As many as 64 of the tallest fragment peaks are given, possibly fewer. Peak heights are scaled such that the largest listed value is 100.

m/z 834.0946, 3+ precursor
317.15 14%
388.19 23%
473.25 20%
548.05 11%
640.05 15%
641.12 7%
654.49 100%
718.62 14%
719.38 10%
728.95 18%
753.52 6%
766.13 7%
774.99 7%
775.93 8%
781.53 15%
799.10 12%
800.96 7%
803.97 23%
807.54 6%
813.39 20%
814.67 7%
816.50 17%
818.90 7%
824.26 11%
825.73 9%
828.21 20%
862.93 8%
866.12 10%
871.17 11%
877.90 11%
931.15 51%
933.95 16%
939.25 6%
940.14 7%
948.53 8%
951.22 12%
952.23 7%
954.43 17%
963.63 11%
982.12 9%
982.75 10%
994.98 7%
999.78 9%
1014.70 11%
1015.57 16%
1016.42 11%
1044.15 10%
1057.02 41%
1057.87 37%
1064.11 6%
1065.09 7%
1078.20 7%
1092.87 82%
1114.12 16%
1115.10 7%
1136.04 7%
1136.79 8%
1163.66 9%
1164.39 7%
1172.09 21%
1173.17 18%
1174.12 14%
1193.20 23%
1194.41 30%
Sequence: [TMT6plex]-SPPELGERPDEIGFIMDNVR, probability 0.99
PTMs: a TMT 6/10/11-plex tag on the N-terminus; Molecular formula: C106[13C]4H175N28[15N]O35S; Calculated monoisotopic mass: 2499.2631 Da; Matched intensity: 50%; Source protein: Plexin-A1 (Plxna1, P70206); Position in protein: 1113-1132; Precursor neutral mass: 2499.262 Da
Peak identities:
317.15  b1
388.19  y3
640.05  b4
641.12  b4 iso1
654.49  b10(2+) or y11(2+)
718.62  b11(2+)
753.52  b5
781.53  y13(2+)
803.97  b13(2+)
828.21  precursor-H2O(3+)
877.90  b14(2+)
931.15  y16(2+)
933.95  b15(2+)
939.25  b7
951.22  y8
952.23  y8 iso1
999.78  b16(2+)
1044.15  y18(2+)
1057.02  b17(2+)
1092.87  y19(2+)
1114.12  b18(2+)
1163.66  b19(2+)

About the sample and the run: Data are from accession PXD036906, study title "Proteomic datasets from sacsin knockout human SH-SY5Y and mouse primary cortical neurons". Organism of origin: Mus musculus. Digestion was done with trypsin. Fragmentation was done with CID. Expect fragment mass errors of up to 0.5 m/z.